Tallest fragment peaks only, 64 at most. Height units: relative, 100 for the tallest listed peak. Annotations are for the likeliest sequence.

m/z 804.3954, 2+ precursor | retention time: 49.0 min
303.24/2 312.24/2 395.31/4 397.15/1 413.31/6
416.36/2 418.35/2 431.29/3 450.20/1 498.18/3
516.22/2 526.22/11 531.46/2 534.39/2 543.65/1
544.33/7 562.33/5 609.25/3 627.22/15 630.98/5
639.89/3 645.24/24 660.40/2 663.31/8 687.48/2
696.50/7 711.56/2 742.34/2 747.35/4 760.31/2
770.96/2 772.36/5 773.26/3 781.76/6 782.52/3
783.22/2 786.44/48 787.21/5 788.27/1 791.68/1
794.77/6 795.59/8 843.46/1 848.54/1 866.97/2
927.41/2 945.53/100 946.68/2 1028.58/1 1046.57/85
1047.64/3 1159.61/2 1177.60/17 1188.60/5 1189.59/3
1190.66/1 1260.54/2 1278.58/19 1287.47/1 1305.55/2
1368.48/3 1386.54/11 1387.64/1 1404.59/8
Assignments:
y3	303.24
b4-H2O	413.31
b4	431.29
b5-H2O	544.33
b5	562.33
y12 2+	639.89
b6-H2O	645.24
y6	660.40
b6	663.31
y13 2+	696.50
b7-H2O	742.34
y7	747.35
p-H2O 2+	795.59
y9-H2O	927.41
y9	945.53
y9 M+1	946.68
y10-H2O	1028.58
y10	1046.57
y10 M+1	1047.64
y11-H2O	1159.61
y11	1177.60
y12-H2O	1260.54
y12	1278.58
b12	1305.55
b13-H2O	1386.54
b13-H2O M+1	1387.64
b13	1404.59
Peptide: ESITMTPTSEDLVGK (confident)
Mods: none
Elemental formula: C67H114N16O27S
Share of listed intensity explained: 67%
Bonds covered: 9 of 14
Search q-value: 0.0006
Precursor neutral mass: 1606.776 Da

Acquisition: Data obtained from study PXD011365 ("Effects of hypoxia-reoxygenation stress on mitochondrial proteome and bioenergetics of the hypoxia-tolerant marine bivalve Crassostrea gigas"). The sample analysed here came from Magallana gigas. Conditions of this sample: material: gill mitochondria. The protein sample was treated with trypsin for digestion. Frag. method: CID. Fragments were measured at unit resolution, so match them within 0.5 m/z.